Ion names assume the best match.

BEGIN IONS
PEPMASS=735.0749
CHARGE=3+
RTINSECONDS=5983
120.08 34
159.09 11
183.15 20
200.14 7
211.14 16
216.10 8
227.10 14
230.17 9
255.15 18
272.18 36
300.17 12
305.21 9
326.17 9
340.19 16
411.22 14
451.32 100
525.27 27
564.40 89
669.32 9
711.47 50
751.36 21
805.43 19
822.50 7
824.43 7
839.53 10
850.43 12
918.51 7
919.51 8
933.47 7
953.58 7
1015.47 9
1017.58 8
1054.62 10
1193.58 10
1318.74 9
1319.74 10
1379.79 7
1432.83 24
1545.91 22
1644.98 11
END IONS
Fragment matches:
* 451.32 = y1
* 564.40 = y2
* 711.47 = y3
* 272.18 = a2
* 120.08 = immonium F
* 525.27 = int PLEAN
* 183.15 = int LP-CO
* 340.19 = int PLE
* 211.14 = int LP
* 227.10 = int PE
* 411.22 = int PLEA
* 300.17 = b2
* 159.09 = immonium W
* 839.53 = y4
* 1054.62 = y6
* 669.32 = int PEVTNQ
* 305.21 = whole tag
* 326.17 = int PEV
* 216.10 = int TN
* 824.43 = b7
* 953.58 = y5
* 822.50 = y4-NH3
* 1379.79 = y9
Proposed peptide: WLPLEANPEVTNQFLK[TMTpro] (firm, 99%)
Mass error: +0.9 ppm
Explained intensity: 71%
Cleavages seen: 8 of 15
Order not shown by the fragments: W1-L2, P3-N7, P8-V10

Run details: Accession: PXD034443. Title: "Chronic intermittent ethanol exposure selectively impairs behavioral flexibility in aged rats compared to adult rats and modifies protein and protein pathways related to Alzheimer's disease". The sample originates from Rattus norvegicus. Conditions of this sample: material: hippocampus; time: young adult (8 weeks old at start); tmt mix: ethanol gavage and water gavage rats; fraction: 4. For digestion, trypsin was used. For these measurements the instrument was Q Exactive HF.